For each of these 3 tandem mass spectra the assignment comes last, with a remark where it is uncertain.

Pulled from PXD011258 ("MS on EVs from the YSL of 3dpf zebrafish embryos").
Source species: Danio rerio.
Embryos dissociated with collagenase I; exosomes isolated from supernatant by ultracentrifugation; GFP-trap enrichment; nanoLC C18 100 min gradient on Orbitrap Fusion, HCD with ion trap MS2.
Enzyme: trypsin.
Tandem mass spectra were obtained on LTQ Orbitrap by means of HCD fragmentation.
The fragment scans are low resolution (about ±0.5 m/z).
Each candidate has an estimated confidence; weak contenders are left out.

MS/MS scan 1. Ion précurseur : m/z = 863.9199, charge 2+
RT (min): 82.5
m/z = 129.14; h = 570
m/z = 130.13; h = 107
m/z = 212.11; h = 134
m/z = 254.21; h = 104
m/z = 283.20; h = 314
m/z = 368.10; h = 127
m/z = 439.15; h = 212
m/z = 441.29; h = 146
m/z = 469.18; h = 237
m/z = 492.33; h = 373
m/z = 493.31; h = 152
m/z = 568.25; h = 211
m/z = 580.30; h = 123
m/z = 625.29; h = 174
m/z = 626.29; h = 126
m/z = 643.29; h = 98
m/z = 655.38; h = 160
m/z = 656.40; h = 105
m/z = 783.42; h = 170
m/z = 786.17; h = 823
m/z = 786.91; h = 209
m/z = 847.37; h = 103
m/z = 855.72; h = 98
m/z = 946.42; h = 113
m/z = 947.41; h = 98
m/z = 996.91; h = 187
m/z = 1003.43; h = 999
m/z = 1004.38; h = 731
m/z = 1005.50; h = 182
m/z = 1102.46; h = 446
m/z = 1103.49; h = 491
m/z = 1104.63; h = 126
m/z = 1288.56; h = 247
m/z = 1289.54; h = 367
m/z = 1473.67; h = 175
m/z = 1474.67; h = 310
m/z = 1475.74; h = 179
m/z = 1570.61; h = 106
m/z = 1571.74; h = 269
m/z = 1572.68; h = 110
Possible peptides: {"[Carbamidomethyl]-VPGGAWVGYQYPGYR": "good"}
Modifications: carbamidomethylation on the N-terminus
Chemical formula: C82H111N21O21
Calculated monoisotopic mass: 1725.8263 Da
Share of listed intensity explained: 61%
Backbone bonds with an ion: 10 of 14
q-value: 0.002
Labelled peaks: {"y(4)": 492.33, "y(5)": 655.38, "y(6)": 783.42, "y(7)": 946.42, "y(8)": 1003.43, "y(9)": 1102.46, "y(10)": 1288.56, "y(13)": 1473.67, "y(14)": 1570.61, "y(14)^2+": 786.17, "b(2)": 254.21, "b(4)": 368.10, "b(5)": 439.15, "b(6)": 625.29, "a(1)": 129.14, "a(3)": 283.20, "p-NH3^2+": 855.72, "y(4) isotope": 493.31, "y(8) isotope": 1004.38}

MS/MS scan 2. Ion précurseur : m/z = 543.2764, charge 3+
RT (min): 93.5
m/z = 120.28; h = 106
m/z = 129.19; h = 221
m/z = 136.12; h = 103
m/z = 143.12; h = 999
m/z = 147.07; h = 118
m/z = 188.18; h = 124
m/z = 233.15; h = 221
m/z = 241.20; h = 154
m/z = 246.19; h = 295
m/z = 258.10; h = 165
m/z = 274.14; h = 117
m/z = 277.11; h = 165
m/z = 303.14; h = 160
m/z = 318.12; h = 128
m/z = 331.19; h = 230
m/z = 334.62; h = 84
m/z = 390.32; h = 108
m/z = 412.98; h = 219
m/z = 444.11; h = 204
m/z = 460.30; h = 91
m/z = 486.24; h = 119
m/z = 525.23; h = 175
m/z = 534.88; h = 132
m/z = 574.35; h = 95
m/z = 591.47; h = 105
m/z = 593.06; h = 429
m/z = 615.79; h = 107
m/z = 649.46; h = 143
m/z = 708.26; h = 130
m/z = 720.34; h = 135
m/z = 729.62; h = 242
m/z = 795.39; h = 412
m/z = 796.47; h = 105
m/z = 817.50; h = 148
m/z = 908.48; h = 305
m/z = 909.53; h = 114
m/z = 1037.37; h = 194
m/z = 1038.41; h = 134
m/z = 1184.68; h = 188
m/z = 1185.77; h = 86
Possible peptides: {"[Carbamidomethyl]-IC[Carbamidomethyl]LFELSDFKGNK": "good"}
Modifications: carbamidomethylation on the N-terminus and carbamidomethylation on C2
Chemical formula: C73H114N18O22S
Calculated monoisotopic mass: 1626.8076 Da
Share of listed intensity explained: 61%
Backbone bonds with an ion: 9 of 12
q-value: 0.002
Labelled peaks: {"y(1)": 147.07, "y(3)": 318.12, "y(6)": 708.26, "y(7)": 795.39, "y(8)": 908.48, "y(9)": 1037.37, "y(10)": 1184.68, "y(10)^2+": 593.06, "y(11)^2+": 649.46, "y(12)^2+": 729.62, "b(2)": 331.19, "b(3)": 444.11, "b(5)": 720.34, "a(1)": 143.12, "a(2)": 303.14, "immonium F": 120.28, "y(7) isotope": 796.47, "y(8) isotope": 909.53, "y(9) isotope": 1038.41, "y(10) isotope": 1185.77}

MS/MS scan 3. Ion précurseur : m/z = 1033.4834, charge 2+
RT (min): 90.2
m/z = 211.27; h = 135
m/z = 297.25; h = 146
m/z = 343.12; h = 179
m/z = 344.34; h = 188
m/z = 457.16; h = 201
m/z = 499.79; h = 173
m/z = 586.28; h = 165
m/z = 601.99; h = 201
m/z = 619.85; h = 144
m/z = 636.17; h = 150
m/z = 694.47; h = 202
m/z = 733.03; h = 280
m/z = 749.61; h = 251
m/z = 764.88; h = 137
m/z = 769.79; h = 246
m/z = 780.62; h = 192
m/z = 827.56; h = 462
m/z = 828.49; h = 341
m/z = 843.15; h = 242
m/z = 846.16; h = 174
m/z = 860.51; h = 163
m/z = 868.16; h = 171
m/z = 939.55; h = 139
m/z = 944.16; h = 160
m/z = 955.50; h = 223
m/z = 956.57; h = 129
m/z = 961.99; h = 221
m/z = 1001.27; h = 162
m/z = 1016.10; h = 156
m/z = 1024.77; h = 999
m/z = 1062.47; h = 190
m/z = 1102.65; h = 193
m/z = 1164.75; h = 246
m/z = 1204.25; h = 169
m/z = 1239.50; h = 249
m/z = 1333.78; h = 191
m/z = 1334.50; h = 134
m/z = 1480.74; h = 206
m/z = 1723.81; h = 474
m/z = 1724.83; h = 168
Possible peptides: {"[Acetyl]-HYNEFC[Carbamidomethyl]AFQPQIQSVR": "fair"}
Labelled peaks: {"y(7)": 827.56, "y(8)": 955.50, "y(9)": 1102.65, "y(11)": 1333.78, "y(12)": 1480.74, "y(14)": 1723.81, "y(15)^2+": 944.16, "b(2)": 343.12, "b(3)": 457.16, "b(4)": 586.28, "b(9)": 1239.50, "b(11)^2+": 733.03, "p-H2O^2+": 1024.77, "y(8) isotope": 956.57, "y(14) isotope": 1724.83}